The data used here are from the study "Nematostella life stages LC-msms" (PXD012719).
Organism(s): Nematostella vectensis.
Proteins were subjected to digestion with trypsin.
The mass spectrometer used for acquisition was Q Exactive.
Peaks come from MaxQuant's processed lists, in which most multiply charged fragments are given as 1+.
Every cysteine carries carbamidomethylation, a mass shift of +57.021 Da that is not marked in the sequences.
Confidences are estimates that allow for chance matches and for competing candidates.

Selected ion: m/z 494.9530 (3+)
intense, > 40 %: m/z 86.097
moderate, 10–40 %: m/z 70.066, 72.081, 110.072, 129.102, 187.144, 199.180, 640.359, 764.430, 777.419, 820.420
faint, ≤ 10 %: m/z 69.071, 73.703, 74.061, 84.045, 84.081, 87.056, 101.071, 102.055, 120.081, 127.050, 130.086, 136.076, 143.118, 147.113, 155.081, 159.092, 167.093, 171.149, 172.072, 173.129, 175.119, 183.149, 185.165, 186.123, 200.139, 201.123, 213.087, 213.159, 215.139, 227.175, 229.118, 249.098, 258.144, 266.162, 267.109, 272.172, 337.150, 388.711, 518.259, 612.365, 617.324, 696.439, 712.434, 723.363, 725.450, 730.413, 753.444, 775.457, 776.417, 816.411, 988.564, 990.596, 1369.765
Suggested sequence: ICRPLLIVENQK
Confidence: 99%
PTMs: only the fixed ones; Theoretical neutral mass: 1481.8388 Da; Share of listed intensity explained: 62%; Bonds covered: 6 of 11; From protein: DNA-directed RNA polymerase subunit beta (NEMVEDRAFT_v1g189883, A7SHD8); Location: 625-636; Organism: Nematostella vectensis; Residues whose order the peaks leave open: C2-L5, E9-Q11
Fragment assignments: 70.066 = immonium P; 72.081 = immonium V; 74.061 = y1 2+; 84.045 = immonium E-H2O; 84.081 = immonium K-NH3; 86.097 = immonium L/I; 87.056 = immonium N; 101.071 = immonium Q; 102.055 = immonium E; 129.102 = y1-H2O; 130.086 = y1-NH3; 147.113 = y1; 185.165 = internal IV-CO; 199.180 = internal LL-CO; 201.123 = internal VE-CO; 213.159 = internal IV; 227.175 = internal LL; 229.118 = internal VE; 258.144 = y2-NH3; 518.259 = y4; 612.365 = a5; 617.324 = y5; 640.359 = b5; 725.450 = a6; 730.413 = y6; 753.444 = b6; 1369.765 = y11